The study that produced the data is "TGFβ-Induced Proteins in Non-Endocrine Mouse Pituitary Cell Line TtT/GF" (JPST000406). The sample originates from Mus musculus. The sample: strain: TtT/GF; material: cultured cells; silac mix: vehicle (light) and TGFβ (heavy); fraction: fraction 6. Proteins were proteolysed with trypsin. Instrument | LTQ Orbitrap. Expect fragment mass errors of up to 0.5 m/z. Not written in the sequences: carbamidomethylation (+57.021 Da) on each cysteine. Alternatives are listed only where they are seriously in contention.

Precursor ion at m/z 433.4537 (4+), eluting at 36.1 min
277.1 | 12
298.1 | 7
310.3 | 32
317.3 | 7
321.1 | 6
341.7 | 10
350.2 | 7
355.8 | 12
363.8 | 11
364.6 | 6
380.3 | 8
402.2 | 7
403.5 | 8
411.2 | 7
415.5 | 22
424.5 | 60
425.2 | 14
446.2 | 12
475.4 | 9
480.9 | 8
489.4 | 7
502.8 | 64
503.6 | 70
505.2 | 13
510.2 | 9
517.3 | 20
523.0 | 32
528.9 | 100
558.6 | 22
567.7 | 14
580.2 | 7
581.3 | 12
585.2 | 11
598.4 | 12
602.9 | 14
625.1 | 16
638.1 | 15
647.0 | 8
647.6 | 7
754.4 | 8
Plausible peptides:
* FAHGNAELHEWEER(+6.02), probability 99%
Modifications: a heavy SILAC label on R14
Chemical formula: C70[13C]6H105N23O24
Mass error: -2.7 ppm
Matched intensity: 44%
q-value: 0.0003
Protein match: C3H1-type domain-containing protein (Zc3h7a, Q3UBH9)
Location: 922-935
Organism: Mus musculus
Precursor neutral mass: 1729.786 Da
Stretches of unproven order: A2-N5, E13-R14
Marked peaks: 310.3 [y(2)]; 402.2 [y(9)+++]; 446.2 [y(6)++]; 489.4 [b(9)++]; 502.8 [y(7)++]; 510.2 [b(5)-NH3]; 528.9 [y(13)+++]; 567.7 [y(8)++]; 580.2 [b(6)-H2O]; 581.3 [b(6)-NH3]; 598.4 [b(6)]; 602.9 [y(9)++]; 625.1 [y(4)]; 647.0 [b(11)++]; 754.4 [y(5)]